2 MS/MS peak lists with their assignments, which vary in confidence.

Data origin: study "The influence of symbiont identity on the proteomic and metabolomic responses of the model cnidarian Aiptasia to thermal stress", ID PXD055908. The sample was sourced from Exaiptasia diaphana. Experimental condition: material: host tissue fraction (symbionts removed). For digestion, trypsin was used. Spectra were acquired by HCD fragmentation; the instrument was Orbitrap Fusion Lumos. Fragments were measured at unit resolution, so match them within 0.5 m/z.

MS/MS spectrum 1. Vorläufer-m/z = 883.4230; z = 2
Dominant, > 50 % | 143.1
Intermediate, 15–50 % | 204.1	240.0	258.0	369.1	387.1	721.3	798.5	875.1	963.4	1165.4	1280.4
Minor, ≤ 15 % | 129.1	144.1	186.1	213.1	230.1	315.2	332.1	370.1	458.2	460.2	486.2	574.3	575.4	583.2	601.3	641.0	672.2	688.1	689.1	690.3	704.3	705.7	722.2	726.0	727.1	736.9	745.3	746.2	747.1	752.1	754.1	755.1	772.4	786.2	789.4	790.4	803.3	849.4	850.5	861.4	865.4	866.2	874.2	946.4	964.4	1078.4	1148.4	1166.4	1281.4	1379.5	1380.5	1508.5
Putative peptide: [+57.0215]-ISEVDSDNKFNQQGK [85%]
Precursor error: +2.0 ppm
Protein: Uncharacterized protein (A0A913WWE5)
Protein's organism: Exaiptasia diaphana
Fragment assignments: y1-18 = 129.1 | a1 = 143.1 | y2-18 = 186.1 | y2 = 204.1 | a2 = 230.1 | b2-18 = 240.0 | b2 = 258.0 | y3-17 = 315.2 | y3 = 332.1 | b3-18 = 369.1 | b3-18 isotope = 370.1 | b3 = 387.1 | a4 = 458.2 | y4 = 460.2 | b4 = 486.2 | y5 = 574.3 | y5 isotope = 575.4 | b5-18 = 583.2 | b5 = 601.3 | y11^2 = 641.0 | b6 = 688.1 | y12^2 = 690.3 | y6-17 = 704.3 | y6 = 721.3 | y6 isotope = 722.2 | y13^2 = 755.1 | b7-17 = 786.2 | y14-18^2 = 789.4 | y14^2 = 798.5 | b7 = 803.3 | y7 = 849.4 | y7 isotope = 850.5 | y8-17 = 946.4 | y8 = 963.4 | y8 isotope = 964.4 | y9 = 1078.4 | y10-17 = 1148.4 | y10 = 1165.4 | y10 isotope = 1166.4 | y11 = 1280.4 | y11 isotope = 1281.4 | y12 = 1379.5 | y12 isotope = 1380.5 | y13 = 1508.5

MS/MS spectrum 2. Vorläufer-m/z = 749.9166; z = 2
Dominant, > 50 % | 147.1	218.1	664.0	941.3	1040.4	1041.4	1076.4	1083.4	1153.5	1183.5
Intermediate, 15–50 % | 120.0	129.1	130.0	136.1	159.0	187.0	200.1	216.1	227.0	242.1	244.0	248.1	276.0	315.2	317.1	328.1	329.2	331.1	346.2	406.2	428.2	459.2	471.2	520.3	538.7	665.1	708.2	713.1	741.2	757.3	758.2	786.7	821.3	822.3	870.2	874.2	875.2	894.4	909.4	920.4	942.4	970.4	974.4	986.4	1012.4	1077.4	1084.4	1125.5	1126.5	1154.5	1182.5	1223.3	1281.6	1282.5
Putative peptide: D[+57.0215]ALRDEIAVLQAK [65%]; alternatively [+57.0215]-DALRDEIAVLQAK [10%]; alternatively DALRDE[+57.0215]IAVLQAK [5%]
Positional isomers that this scan does not fully resolve.
Protein: Uncharacterized protein (A0A913WWE5)
Protein's organism: Exaiptasia diaphana
Fragment assignments (best match): y1 = 147.1 | y2-18 = 200.1 | a2 = 216.1 | y2 = 218.1 | b2 = 244.0 | y6^2 = 315.2 | y3-18 = 328.1 | a3 = 329.2 | y3 = 346.2 | y4 = 459.2 | b8^2 = 471.2 | y12^2 = 664.0 | b6 = 757.3 | b7 = 870.2 | b8 = 941.3 | b8 isotope = 942.4 | y9 = 986.4 | a9 = 1012.4 | b9 = 1040.4 | b9 isotope = 1041.4 | b10 = 1153.5 | b10 isotope = 1154.5 | b11 = 1281.6 | b11 isotope = 1282.5